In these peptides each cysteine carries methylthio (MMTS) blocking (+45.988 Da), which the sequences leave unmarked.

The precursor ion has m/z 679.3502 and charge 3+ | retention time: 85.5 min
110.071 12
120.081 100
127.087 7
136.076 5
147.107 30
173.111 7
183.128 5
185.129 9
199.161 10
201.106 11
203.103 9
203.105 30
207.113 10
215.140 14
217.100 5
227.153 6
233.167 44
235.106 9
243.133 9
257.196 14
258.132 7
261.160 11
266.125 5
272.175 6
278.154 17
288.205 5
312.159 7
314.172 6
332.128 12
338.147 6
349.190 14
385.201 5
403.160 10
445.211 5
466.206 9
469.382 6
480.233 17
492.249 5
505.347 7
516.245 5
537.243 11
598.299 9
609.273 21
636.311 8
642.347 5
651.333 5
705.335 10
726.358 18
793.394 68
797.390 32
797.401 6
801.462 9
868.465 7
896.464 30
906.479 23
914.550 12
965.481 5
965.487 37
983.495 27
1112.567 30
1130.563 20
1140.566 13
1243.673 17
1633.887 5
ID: FIAEHQAVSFLLAEMAMK
How sure: 0.99
Modifications: none
Monoisotopic mass: 2035.0271 Da
Bonds covered: 12 of 17
Marked peaks: 110.071 imm(H), 120.081 imm(F), 185.129 int(IA), 207.113 int(SF-28), 233.167 a2, 235.106 int(SF), 261.160 b2, 266.125 int(HQ), 278.154 y2, 314.172 int(IAE), 332.128 int(AEM), 338.147 int(AEH), 349.190 y3, 445.211 int(LAEM), 466.206 int(AEHQ), 480.233 y4, 492.249 b9^2, 598.299 b5, 609.273 y5, 726.358 b6, 793.394 y7, 797.390 b7, 868.465 a8, 896.464 b8, 906.479 y8, 965.487 b9-18, 983.495 b9, 1130.563 b10

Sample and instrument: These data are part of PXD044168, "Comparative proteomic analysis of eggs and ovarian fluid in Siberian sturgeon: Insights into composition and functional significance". The origin of the sample is Acipenser baerii. Peptides were generated by digestion with trypsin. Source instrument: Orbitrap Exploris 480.